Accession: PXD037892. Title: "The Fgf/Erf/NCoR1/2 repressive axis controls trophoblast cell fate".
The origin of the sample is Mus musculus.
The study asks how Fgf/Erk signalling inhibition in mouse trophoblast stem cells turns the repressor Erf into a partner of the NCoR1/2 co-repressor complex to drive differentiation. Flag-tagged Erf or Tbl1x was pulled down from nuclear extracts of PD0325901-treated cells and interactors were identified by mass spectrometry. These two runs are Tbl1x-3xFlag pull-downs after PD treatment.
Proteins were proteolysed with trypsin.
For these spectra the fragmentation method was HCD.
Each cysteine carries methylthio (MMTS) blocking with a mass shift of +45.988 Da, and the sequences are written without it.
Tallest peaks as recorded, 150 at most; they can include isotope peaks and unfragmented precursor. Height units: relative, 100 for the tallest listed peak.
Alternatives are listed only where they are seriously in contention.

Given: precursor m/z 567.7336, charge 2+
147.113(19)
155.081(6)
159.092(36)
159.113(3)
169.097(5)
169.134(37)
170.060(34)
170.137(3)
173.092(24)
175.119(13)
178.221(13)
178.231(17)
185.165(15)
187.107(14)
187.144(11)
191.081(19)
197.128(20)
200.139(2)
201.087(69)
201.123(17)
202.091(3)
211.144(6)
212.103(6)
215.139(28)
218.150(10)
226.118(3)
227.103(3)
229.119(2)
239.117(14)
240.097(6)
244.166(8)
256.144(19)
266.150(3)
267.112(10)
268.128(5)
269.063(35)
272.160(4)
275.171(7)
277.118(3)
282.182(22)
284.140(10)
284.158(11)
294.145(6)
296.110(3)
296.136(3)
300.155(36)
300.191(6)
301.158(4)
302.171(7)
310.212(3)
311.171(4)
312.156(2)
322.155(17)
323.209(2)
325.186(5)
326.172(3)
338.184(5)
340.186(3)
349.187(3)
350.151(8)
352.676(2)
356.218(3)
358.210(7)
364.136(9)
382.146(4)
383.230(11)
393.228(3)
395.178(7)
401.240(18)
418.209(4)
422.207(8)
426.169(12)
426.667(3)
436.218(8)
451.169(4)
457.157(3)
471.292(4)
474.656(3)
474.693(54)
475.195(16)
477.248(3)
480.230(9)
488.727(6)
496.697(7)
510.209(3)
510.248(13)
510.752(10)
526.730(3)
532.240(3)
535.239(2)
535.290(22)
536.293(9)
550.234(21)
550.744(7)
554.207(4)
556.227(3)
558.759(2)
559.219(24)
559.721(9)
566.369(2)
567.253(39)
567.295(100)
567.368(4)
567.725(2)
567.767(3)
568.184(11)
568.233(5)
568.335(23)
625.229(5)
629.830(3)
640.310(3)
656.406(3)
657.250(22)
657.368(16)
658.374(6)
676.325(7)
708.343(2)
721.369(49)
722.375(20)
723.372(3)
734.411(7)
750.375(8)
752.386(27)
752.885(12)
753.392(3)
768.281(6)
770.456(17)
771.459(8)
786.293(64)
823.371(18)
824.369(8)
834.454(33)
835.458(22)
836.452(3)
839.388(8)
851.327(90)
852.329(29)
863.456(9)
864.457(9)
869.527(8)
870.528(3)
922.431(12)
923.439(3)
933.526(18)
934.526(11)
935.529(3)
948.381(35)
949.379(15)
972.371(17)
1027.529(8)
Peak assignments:
y1: 147.113
imm(W): 159.092
a2: 256.144
b2: 284.140
y2: 296.110
y3: 395.178
y7++: 426.169
y7++ isotope: 426.667
PEDD internal: 457.157
y8++: 474.693
y8++ isotope: 475.195
y4: 510.209
PPEDD internal: 554.207
PEDDV internal: 556.227
precursor-NH3++: 559.219
precursor-NH3++ isotope: 559.721
y5: 625.229
y7: 851.327
y7 isotope: 852.329
y8: 948.381
y8 isotope: 949.379
ID: WPPEDDVCK
Probability correct: 99%
Monoisotopic mass: 1133.4522 Da
Cleavages seen: 7 of 8
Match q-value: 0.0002
Protein: LIM domain and actin-binding protein 1 (Lima1, Q9ERG0)
Observed mass: 1133.453 Da
Further peaks fit a co-eluting peptide: AEVLWLM(+15.99)GAK (2+), giving b2 201.087, y2 218.150, y3 275.171, b3 300.155, y4 422.207, y5 535.290, y6 721.369, y7 834.454, y8 933.526